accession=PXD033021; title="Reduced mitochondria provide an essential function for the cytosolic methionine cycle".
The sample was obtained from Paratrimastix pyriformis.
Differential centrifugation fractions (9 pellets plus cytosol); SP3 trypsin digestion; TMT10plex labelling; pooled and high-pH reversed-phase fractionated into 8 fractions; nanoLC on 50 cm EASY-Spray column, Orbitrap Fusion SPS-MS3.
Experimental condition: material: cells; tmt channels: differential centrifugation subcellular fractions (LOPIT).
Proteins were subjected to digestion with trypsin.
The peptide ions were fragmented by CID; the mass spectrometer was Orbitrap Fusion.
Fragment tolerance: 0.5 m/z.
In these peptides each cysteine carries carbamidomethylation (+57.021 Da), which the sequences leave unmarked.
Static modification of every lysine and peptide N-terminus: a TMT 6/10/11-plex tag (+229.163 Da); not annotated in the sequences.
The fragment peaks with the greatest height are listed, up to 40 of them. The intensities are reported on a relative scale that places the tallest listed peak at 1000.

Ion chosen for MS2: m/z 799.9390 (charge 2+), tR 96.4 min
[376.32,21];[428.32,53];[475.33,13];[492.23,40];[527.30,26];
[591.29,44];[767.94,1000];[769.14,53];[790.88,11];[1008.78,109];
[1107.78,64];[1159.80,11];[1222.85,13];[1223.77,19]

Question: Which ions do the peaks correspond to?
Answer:
376.32  y1
1008.78  y6
1107.78  y7
492.23  b2
591.29  b3
1223.77  b8

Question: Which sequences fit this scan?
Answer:
* M(+15.99)DVPYCIVK (prob. 99%)

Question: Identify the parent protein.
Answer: 60S ribosomal protein L7a (PAPYR_7921, Q3SAE0), residues 177 to 185.

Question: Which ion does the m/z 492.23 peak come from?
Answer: Ion b2 is the peak at m/z 492.23: the first 2 residues (MD), charge 1+.

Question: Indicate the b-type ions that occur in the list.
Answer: b2, b3 and b8.

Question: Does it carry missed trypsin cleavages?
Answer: Zero missed sites.